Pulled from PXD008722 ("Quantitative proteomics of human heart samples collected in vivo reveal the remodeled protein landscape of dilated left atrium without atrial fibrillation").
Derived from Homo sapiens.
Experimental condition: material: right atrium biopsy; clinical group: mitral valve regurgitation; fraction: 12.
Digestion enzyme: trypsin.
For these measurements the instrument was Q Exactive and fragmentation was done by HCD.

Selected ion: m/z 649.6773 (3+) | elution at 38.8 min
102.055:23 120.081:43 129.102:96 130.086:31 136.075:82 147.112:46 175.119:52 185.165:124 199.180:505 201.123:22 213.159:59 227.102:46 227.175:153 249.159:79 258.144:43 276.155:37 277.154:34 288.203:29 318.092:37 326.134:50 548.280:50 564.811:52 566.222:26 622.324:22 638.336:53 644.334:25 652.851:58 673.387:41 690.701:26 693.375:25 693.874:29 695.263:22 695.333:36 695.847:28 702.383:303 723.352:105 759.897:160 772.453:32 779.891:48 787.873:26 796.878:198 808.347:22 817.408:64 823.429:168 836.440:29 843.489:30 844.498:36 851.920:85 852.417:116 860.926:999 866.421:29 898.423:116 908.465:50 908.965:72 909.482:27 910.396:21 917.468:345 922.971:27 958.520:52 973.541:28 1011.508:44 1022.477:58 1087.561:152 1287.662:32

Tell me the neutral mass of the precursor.
Subtract 1.00728 from the m/z and multiply the result by 3: 1946.010 Da.

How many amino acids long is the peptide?
16 amino acid residues.

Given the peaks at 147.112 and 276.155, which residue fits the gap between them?
Between the peaks lies a gap of 129.043, matching glutamate (E), for which the residue mass is 129.043.

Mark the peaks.
147.112 is y1 +K; 276.155 is y2 +E; 823.429 is y6; 652.851 is y10++; 702.383 is y11++ +V; 759.897 is y12++ +D; 817.408 is y13++ +D; 860.926 is y14++ +S; 917.468 is y15++ +L; 227.175 is b2 +IL; 1287.662 is b11; 644.334 is b11++; 836.440 is b14++ +RID; 129.102 is y1-H2O; 130.086 is y1-NH3; 258.144 is y2-H2O; 693.375 is y11-H2O++; 693.874 is y11-NH3++; 851.920 is y14-H2O++; 852.417 is y14-NH3++; 908.465 is y15-H2O++; 199.180 is a2; 201.123 is int LS; 318.092 is int SDD; 548.280 is int IRDY; 102.055 is imm E; 136.075 is imm Y; 908.965 is y15-H2O++ iso1

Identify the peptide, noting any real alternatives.
1. ILSDDVPIRDYRIDEK (99%)

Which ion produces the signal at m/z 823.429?
The ion observed at m/z 823.429 is y6. It represents the last 6 residues (YRIDEK), charge 1+.

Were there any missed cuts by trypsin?
Cleavage was missed after R9 and R12, for a total of 2.

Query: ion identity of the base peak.
The m/z 860.926 peak is y14++, meaning the last 14 residues (SDDVPIRDYRIDEK), charge 2+.